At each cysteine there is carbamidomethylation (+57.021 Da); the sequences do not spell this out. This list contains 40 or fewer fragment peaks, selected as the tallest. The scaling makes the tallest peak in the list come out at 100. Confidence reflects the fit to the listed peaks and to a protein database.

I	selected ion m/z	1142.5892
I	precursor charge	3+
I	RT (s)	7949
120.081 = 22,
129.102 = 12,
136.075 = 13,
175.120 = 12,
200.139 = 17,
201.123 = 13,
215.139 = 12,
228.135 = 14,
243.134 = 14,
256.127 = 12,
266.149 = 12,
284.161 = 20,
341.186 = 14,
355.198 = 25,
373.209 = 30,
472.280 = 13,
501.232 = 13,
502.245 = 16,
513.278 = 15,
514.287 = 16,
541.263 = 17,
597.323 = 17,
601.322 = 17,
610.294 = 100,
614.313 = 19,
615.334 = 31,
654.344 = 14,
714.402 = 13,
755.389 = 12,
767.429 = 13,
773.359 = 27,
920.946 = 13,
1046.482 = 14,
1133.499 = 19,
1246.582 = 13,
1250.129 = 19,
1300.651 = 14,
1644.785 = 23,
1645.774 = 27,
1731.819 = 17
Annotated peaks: 129.102: y1-H2O | 136.075: imm(Y) | 201.123: b2 | 215.139: int. IT | 243.134: int. EL | 284.161: b3-H2O | 355.198: b4-H2O | 373.209: b4 | 472.280: b5 | 541.263: int. PISAGD | 601.322: b6 | 610.294: y6 | 714.402: b7 | 773.359: y7 | 1046.482: y9 | 1133.499: y10 | 1246.582: y11 | 1644.785: y15 | 1645.774: y15 isotope | 1731.819: y16
Top hit: VTTAVELITPISAGDLLSPDSVLSCLYPGDHGK
Posterior probability: 0.90
Modifications: only the fixed ones
Error: +0.6 ppm
Intensity explained: 58%
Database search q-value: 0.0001
Protein: THO complex subunit 5 homolog (Thoc5, Q8BKT7)
Position in protein: 379-411
Organism: Mus musculus
Stretches of unproven order: V1-T2, T3-A4, I8-L17, P19-V22, C25-L26, P28-K33

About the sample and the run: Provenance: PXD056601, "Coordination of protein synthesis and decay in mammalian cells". Sample source (organism): Mus musculus. The proteins were cleaved with trypsin. Instrument and fragmentation method: Orbitrap Exploris 480, HCD.